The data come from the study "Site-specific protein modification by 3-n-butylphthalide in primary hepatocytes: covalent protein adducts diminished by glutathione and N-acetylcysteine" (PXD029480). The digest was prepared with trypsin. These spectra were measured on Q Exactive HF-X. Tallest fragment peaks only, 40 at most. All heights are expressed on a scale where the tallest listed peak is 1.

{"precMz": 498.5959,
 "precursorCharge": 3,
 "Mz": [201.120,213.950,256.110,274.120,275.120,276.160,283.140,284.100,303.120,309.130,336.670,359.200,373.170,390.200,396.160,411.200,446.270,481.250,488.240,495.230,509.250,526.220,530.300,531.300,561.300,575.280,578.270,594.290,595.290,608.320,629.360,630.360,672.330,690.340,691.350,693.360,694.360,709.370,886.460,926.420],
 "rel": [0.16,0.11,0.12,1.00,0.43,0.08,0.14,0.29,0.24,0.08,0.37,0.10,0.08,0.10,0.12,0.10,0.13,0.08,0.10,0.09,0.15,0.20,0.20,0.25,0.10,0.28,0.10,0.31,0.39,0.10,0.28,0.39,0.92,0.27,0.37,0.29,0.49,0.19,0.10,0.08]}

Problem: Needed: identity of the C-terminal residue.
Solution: K, that is, lysine.

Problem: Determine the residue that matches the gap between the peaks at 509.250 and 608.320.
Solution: Here the gap is 99.070, a match for valine (V) with its residue mass of 99.068.

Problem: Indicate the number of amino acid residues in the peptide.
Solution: 14 amino acid residues.

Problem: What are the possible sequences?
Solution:
  LSNGHVTIPGQQDK, probability 99%

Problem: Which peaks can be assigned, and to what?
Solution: 390.20 -> y3; 575.28 -> y5; 672.33 -> y6; 336.67 -> y6^2+; 886.46 -> y8; 201.12 -> b2; 509.25 -> b5; 608.32 -> b6; 709.37 -> b7; 373.17 -> y3-NH3; 691.35 -> b7-H2O; 481.25 -> a5; 283.14 -> internal PGQ; 309.13 -> internal NGH; 411.20 -> internal PGQQ

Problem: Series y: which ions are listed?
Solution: y3, y5, y6 and y8.

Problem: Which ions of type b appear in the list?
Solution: b2, b5, b6 and b7.

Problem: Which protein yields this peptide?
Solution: Myosin-9 (Myh9, Q62812), residues 303 to 316.

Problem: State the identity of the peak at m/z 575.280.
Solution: Identity of m/z 575.280: y5 - the last 5 residues (GQQDK), charge 1+.